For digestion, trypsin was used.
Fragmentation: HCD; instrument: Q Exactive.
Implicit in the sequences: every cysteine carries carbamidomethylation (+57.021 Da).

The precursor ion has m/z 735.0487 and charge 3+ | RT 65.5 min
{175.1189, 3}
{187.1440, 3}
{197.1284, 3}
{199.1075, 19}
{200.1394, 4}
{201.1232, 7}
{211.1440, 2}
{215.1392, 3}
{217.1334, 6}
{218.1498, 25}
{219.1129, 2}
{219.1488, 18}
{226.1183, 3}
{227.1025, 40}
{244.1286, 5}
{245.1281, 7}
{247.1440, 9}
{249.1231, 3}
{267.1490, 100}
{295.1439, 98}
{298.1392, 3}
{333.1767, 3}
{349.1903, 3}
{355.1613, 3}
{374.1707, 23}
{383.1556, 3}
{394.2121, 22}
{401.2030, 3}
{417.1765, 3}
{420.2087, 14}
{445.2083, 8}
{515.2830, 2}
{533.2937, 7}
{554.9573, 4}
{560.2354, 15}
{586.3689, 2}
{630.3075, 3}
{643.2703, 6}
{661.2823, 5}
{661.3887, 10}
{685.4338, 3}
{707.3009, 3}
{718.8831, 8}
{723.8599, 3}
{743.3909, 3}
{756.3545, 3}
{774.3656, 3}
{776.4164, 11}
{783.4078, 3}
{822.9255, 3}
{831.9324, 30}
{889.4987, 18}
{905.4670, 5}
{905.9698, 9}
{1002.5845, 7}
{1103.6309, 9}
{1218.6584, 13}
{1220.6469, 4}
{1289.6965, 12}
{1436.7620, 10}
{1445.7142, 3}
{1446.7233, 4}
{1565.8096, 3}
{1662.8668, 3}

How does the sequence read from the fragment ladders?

The neutral mass calculated from the precursor m/z 735.0487 and charge 3+ is 2202.124 Da.

We read the y series from the C-terminus, starting from water plus a proton (19.018):
y2 218.1498: +199.1320 = maybe A + K; order not shown
y3 333.1767: +115.0269 = D
y4 420.2087: +87.0320 = S
y5 533.2937: +113.0850 = L/I
y6 661.3887: +128.0950 = K
y7 776.4164: +115.0277 = D
y8 889.4987: +113.0823 = L/I
y9 1002.5845: +113.0858 = L/I
y10 1103.6309: +101.0464 = T
y11 1218.6584: +115.0275 = D
y12 1289.6965: +71.0381 = A
y13 1436.7620: +147.0655 = F
y14 1565.8096: +129.0476 = E
y15 1662.8668: +97.0572 = P
Intact peptide (MH+) less the final y ion: 540.26 = residues left unassigned

b ladder as read from the N-terminus, with a proton (1.007) as the base:
b2 295.1439: +294.1366 = tentatively F + F
b3 394.2121: +99.0682 = V

Across the two ladders, b 394.2121 to the complement of y 1662.8668: 147.06 = F

Combined: <294.1366>VFPEFADTLLDKLSD<199.1320>. These steps give only the mass of each gap. L is written for L/I.

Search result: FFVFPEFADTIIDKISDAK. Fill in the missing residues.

294.1366 = FF (calculated 294.137)
199.1320 = AK (calculated 199.132)
The whole peptide comes to 2202.125 Da, against 2202.124 measured.

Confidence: secure
Assignments: 187.14 internal TI-CO; 197.13 internal TI-H2O; 199.11 internal PE-CO; 200.14 y2-H2O; 201.12 y2-NH3; 215.14 internal TI; 217.13 internal FP-CO; 218.15 y2; 219.11 internal FA; 219.15 internal FV-CO; 227.10 internal PE; 244.13 internal DK; 245.13 internal FP; 247.14 internal FV; 267.15 y5^2; 295.14 b2; 333.18 y3; 374.17 internal FPE; 394.21 b3; 401.20 internal ADTI; 420.21 y4; 445.21 internal PEFA; 515.28 y5-H2O; 533.29 y5; 560.24 internal PEFAD; 661.28 internal PEFADT; 661.39 y6; 718.88 y13^2; 776.42 y7; 783.41 y14^2; 822.93 y15-H2O^2; 831.93 y15^2; 889.50 y8; 905.47 y16^2; 905.97 y16^2 iso1; 1002.58 y9; 1103.63 y10; 1218.66 y11; 1289.70 y12; 1436.76 y13; 1565.81 y14; 1662.87 y15